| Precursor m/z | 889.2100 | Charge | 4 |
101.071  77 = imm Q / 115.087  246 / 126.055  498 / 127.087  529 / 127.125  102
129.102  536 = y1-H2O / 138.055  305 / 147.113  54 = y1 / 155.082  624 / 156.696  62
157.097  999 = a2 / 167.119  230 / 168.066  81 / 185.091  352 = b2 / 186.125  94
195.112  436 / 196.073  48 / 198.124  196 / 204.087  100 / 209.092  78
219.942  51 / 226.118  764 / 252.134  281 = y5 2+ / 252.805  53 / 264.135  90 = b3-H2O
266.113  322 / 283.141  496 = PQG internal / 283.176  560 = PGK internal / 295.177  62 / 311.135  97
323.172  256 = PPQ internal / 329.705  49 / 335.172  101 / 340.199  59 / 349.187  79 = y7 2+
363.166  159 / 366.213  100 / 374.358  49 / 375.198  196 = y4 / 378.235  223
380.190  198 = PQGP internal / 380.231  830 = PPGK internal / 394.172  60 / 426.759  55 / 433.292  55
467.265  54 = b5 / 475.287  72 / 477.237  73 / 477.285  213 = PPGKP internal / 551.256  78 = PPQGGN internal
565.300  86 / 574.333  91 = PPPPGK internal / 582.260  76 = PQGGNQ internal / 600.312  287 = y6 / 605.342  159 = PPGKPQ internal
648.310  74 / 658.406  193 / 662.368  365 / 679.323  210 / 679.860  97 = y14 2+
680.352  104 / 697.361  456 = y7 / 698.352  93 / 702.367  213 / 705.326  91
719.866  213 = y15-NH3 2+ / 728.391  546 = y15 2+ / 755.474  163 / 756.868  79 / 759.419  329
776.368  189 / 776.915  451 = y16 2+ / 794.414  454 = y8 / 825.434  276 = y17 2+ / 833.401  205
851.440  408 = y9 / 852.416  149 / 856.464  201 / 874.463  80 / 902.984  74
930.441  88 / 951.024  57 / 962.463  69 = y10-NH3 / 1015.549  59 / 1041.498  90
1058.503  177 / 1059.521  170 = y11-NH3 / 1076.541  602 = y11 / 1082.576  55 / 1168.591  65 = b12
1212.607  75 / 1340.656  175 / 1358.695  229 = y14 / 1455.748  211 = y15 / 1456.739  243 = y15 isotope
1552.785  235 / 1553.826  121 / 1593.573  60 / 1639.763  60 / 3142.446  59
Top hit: SPPGKPQGPPPQGGNQPQGPPPPPGKPQGPPPQGGNK picked at isotope +1
Posterior probability: 0.75
Other contenders: SPPGKPQGPPPQGGN[+0.9840]QPQGPPPPPGKPQGPPPQGGNK (0.05)
Measured neutral mass: 3552.811 Da (M+1 peak)

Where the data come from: Sample origin: Homo sapiens. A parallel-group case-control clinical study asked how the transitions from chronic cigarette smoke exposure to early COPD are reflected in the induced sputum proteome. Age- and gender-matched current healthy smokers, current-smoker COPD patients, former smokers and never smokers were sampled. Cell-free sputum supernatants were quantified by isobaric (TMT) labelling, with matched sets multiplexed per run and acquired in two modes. Spectra were acquired by HCD fragmentation.